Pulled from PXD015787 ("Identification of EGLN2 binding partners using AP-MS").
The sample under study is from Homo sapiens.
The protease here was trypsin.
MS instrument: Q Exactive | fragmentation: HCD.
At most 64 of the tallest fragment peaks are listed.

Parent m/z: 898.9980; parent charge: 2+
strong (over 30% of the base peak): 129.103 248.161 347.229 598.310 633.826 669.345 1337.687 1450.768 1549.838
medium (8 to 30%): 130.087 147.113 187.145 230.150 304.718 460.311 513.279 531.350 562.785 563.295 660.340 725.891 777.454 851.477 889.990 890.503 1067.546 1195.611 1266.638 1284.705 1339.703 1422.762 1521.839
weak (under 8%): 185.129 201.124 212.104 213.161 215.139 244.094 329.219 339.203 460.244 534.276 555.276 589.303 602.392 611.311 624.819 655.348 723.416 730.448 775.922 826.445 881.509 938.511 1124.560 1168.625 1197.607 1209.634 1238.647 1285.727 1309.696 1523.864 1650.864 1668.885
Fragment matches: 129.10 [y1-H2O]; 130.09 [y1-NH3]; 147.11 [y1]; 185.13 [int AL]; 201.12 [int VT]; 213.16 [int LV]; 230.15 [y2-H2O]; 244.09 [b3]; 248.16 [y2]; 329.22 [y3-H2O]; 339.20 [int PLQ]; 347.23 [y3]; 460.31 [y4]; 513.28 [b5]; 531.35 [y5]; 534.28 [b10++]; 555.28 [int PLQSE]; 562.79 [b11++]; 589.30 [b12-H2O++]; 598.31 [b12++]; 602.39 [y6]; 624.82 [b13-H2O++]; 633.83 [b13++]; 660.34 [b14-H2O++]; 669.35 [b14++]; 723.42 [b7]; 725.89 [b15++]; 730.45 [y8]; 777.45 [y15++]; 851.48 [b8]; 889.99 [prec-H2O++]; 938.51 [b9]; 1067.55 [b10]; 1124.56 [b11]; 1195.61 [b12]; 1238.65 [a13]; 1266.64 [b13]; 1284.71 [y13]; 1309.70 [a14]; 1337.69 [b14]; 1450.77 [b15]; 1521.84 [a16]; 1549.84 [b16]; 1650.86 [b17]
Match: GGELRPLQSEGAAALVTK
Assignment confidence: 0.99
Chemical formula: C77H133N23O26; Intensity explained: 87%; Bonds covered: 13 of 17; Precursor neutral mass: 1795.981 Da